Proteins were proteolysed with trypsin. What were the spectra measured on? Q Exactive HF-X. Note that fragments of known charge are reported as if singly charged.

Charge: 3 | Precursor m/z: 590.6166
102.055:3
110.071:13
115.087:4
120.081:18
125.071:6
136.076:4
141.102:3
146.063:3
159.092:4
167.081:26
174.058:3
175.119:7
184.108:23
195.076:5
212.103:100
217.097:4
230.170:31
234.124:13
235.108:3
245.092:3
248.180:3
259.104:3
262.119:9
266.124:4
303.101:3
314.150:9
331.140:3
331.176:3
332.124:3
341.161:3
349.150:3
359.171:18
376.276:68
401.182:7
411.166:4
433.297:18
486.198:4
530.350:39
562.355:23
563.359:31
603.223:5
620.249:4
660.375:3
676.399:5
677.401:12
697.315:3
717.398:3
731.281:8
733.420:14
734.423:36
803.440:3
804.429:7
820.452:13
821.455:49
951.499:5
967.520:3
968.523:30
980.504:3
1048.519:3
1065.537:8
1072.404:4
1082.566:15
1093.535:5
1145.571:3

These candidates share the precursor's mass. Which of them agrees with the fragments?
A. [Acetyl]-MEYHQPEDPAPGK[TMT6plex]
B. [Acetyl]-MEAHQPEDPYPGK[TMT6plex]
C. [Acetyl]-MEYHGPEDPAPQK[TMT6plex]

It's A: [Acetyl]-MEYHQPEDPAPGK[TMT6plex]. Ion matches (b and y): 8 for A, 5 for B and 4 for C.

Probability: 99%
Interpreted peaks:
376.276 y1
530.350 y3
230.170 whole tag
433.297 y2
110.071 immonium H
731.281 b5
603.223 b4
1072.404 b8
136.076 immonium Y
146.063 a1
174.058 b1
102.055 immonium E
303.101 b2